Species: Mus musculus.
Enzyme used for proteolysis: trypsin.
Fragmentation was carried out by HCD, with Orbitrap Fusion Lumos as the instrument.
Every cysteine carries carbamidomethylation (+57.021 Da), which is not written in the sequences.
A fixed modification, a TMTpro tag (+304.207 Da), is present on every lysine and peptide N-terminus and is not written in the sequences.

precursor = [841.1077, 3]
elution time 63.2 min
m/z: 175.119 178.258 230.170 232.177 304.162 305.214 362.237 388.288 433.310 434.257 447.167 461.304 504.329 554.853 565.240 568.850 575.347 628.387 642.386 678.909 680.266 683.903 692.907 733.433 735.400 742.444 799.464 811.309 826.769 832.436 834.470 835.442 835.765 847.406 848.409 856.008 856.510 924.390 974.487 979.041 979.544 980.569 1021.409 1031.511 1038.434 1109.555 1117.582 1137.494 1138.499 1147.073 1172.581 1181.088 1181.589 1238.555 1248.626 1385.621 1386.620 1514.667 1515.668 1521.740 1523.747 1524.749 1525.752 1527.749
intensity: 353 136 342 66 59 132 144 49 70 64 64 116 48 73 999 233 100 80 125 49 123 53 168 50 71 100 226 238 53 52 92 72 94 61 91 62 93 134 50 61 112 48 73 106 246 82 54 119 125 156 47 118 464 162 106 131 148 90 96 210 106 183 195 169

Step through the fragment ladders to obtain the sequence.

The precursor at m/z 841.1077 with charge 3+ has a neutral mass of 2520.301 Da.

For the y series, read from the C-terminus and start from water plus a proton (19.018):
y1 175.119: +156.101 = R
y2 304.162: +129.043 = E
y4 565.240: +261.078 = perhaps C(+57.02) + T, or M(+15.99) + N (order unknown)
y5 680.266: +115.026 = D
y6 811.309: +131.043 = M
y7 924.390: +113.081 = L/I
y8 1038.434: +114.044 = N
y9 1137.494: +99.060 = V
y10 1238.555: +101.061 = T
y11 1385.621: +147.066 = F
y12 1514.667: +129.046 = E
Gap between the last y ion and the whole peptide (MH+): 1006.64 = a gap, left open

b ladder (N-terminus first), start = proton (1.007):
b1 362.237: +361.230 = G with the terminal +304.21
b2 461.304: +99.067 = V
b3 575.347: +114.043 = N

b 575.347 plus y 1514.667 differs from the neutral mass plus two protons by 432.30 = K(+304.21)

Combined: GVNKEFTVNLMD(261.078 Da)ER. These steps give only the mass of each gap. Each L may be isoleucine.

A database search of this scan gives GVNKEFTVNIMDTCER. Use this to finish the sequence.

261.078: TC[+57.0215], 261.078 by calculation
Calculated mass 2520.296 Da; observed 2520.301 Da.

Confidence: high
Assignments: 175.119 [y1] | 304.162 [y2] | 305.214 [tag ion] | 362.237 [b1] | 433.310 [a2] | 447.167 [y3-NH3] | 461.304 [b2] | 504.329 [b4^2] | 565.240 [y4] | 568.850 [b5^2] | 575.347 [b3] | 642.386 [b6^2] | 680.266 [y5] | 683.903 [b7-H2O^2] | 692.907 [b7^2] | 733.433 [b8-H2O^2] | 742.444 [b8^2] | 799.464 [b9^2] | 811.309 [y6] | 856.008 [b10^2] | 856.510 [b10^2 iso1] | 924.390 [y7] | 979.041 [b12^2] | 979.544 [b12^2 iso1] | 1021.409 [y8-NH3] | 1038.434 [y8] | 1137.494 [y9] | 1138.499 [y9 iso1] | 1238.555 [y10] | 1385.621 [y11] | 1386.620 [y11 iso1] | 1514.667 [y12] | 1515.668 [y12 iso1]